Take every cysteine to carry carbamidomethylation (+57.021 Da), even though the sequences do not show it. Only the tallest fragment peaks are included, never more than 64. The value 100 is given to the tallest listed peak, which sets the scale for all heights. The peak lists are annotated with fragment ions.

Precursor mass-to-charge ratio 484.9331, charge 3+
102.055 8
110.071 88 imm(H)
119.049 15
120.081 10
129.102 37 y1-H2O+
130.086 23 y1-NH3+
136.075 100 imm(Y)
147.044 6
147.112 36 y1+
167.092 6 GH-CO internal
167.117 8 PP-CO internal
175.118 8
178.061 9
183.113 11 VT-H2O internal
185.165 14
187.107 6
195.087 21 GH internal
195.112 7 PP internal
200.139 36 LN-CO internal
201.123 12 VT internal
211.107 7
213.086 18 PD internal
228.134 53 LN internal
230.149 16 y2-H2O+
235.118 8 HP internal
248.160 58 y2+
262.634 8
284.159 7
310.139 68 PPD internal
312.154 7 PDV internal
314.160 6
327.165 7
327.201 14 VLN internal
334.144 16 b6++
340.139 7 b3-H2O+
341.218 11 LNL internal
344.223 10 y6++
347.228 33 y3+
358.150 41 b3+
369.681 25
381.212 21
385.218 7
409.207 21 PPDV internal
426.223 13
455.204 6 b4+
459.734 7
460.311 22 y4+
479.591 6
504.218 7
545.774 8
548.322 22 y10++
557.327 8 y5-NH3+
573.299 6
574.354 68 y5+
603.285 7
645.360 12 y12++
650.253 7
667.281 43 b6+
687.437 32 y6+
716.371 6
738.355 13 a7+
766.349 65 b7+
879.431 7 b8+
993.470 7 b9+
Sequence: YGHPPDVLNLVTK [99%]
Molecular formula: C67H105N17O19 | Monoisotopic mass: 1451.7773 Da | Share of listed intensity explained: 82% | Cleavages seen: 10 of 12 | Precursor neutral mass: 1451.777 Da

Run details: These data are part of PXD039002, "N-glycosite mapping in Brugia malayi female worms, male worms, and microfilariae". Organism(s): Brugia malayi. Experimental condition: material: whole worms; time: adult male; treatment: PNGase F deglycosylation in 18O water; extract: total tryptic peptides (no enrichment). The proteins underwent trypsin digestion. What were the spectra measured on? Q Exactive.